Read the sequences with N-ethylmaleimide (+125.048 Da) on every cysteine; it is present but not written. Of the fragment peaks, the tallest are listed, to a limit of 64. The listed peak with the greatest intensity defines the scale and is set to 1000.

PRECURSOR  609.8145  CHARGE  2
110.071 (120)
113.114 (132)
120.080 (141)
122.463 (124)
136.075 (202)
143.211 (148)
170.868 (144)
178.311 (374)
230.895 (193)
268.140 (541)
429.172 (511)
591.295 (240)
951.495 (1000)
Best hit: [-17.0265]-QRPVPPEAGER (60%)
Annotation: 951.50 is y9, 268.14 is b2

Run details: Species in the dataset: Yarrowia lipolytica and Rhodotorula toruloides. The sample: strain: IFO0880; material: cells; method: label-free data-dependent acquisition, Orbitrap Fusion Lumos. Digested with trypsin. Precursor fragmentation: HCD.